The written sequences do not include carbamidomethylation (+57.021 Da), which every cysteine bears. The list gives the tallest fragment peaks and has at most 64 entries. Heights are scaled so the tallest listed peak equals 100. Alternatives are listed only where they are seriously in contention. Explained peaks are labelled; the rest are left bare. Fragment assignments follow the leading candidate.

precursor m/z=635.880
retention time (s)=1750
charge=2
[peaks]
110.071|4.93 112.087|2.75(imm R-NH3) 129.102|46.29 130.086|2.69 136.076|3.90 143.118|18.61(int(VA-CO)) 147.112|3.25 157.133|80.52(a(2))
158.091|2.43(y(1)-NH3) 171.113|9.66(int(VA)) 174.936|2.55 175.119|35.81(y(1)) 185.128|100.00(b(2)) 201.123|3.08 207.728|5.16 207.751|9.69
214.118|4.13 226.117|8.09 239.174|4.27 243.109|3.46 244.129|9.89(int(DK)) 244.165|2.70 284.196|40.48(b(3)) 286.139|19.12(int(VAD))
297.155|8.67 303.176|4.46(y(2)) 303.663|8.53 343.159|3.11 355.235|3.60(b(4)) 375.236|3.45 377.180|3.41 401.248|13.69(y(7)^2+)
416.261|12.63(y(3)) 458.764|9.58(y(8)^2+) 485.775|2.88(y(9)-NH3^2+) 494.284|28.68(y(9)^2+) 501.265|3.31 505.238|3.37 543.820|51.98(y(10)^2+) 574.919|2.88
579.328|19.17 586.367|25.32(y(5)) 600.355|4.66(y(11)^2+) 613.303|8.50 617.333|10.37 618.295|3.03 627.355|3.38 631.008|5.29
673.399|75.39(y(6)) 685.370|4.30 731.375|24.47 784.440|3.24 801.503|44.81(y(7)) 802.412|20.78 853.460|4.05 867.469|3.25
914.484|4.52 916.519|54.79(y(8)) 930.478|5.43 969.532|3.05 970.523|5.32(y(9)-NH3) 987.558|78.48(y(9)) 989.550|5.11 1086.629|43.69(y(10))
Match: AIVADKSGILQR - confident, 99%
PTMs: none
Molecular formula: C55H99N17O17
Theoretical neutral mass: 1269.7405 Da
Share of listed intensity explained: 74%
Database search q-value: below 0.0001

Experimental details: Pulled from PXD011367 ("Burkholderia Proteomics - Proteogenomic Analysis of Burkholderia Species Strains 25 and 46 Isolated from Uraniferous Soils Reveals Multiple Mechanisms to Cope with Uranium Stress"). The sample comes from Burkholderia sp. H5.7(2011). Recorded for this sample: strain: SRS-46; genome: SAMN08567954; material: cells; treatment: uranyl nitrate; dose: 1000 µM uranium; time: 1 day; medium: 4 M medium with 0.04% yeast extract. Protein digestion was performed with trypsin. The experiment used Q Exactive as its mass spectrometer.